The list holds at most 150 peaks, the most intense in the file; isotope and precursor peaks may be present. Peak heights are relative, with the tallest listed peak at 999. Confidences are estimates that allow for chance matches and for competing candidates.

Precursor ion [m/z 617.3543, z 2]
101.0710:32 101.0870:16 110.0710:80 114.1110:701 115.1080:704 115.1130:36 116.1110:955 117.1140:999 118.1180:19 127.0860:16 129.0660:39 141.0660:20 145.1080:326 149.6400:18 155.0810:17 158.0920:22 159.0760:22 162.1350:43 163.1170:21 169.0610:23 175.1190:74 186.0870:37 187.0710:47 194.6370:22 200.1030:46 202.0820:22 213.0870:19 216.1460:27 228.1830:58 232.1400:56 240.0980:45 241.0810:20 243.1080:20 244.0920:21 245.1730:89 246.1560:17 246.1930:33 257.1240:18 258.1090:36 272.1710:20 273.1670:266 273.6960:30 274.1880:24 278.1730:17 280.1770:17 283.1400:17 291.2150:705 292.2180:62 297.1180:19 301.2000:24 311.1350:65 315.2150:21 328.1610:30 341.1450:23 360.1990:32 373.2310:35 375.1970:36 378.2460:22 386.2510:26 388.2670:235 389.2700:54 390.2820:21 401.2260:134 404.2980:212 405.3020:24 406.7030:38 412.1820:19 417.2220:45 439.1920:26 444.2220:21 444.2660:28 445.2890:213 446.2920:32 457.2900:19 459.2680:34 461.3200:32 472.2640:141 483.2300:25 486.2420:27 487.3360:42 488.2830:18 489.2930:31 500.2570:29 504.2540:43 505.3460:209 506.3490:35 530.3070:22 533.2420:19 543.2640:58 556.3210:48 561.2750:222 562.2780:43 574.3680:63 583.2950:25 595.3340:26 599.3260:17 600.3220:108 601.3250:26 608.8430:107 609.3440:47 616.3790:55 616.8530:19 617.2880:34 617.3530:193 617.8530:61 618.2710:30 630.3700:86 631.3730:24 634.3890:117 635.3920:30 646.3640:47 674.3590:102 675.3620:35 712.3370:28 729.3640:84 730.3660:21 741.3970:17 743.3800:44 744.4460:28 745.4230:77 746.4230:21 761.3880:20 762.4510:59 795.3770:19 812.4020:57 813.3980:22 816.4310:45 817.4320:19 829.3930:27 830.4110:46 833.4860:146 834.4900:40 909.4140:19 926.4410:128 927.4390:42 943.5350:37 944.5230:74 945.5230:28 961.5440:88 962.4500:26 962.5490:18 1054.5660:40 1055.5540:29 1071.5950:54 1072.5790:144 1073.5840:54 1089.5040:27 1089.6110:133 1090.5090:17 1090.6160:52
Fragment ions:
291.22,y1
404.30,y2
505.35,y3
634.39,y4
762.45,y5
833.49,y6
961.54,y7
273.17,b1
401.23,b2
472.26,b3
600.32,b4
729.36,b5
830.41,b6
274.19,y1-17
487.34,y3-18
616.38,y4-18
745.42,y5-17
943.54,y7-18
944.52,y7-17
583.30,b4-17
712.34,b5-17
812.40,b6-18
245.17,a1
373.23,a2
444.27,a3
608.84,parent-17(2+)
617.35,parent(2+)
200.10,internal-QA
240.10,internal-QE-18
258.11,internal-QE
328.16,internal-QAQ
101.07,imm(Q)
145.11,intact tag
114.11,reporter ion
115.11,reporter ion
115.11,reporter ion
116.11,reporter ion
117.11,reporter ion
118.12,reporter ion isotope
292.22,y1 isotope
405.30,y2 isotope
506.35,y3 isotope
601.33,b4 isotope
609.34,parent-17(2+) isotope
617.85,parent(2+) isotope
635.39,y4 isotope
730.37,b5 isotope
746.42,y5-17 isotope
813.40,b6-18 isotope
834.49,y6 isotope
945.52,y7-17 isotope
962.55,y7 isotope
Plausible peptides:
  (itraq4)-QQAQETLK(itraq4) (confident, 99%)
PTMs: an iTRAQ 4-plex tag on the N-terminus and an iTRAQ 4-plex tag on K8
Error: -2.3 ppm
Bond coverage: 7 of 7
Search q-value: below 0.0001
Precursor neutral mass: 1232.694 Da
Order not fixed by the main ion series: none

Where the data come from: The sample was sourced from Mus musculus. Conditions of this sample: material: sperm; itraq mix: Cmtm4 knockout and wild type. The digest was prepared with trypsin. The measurements were made on Q Exactive.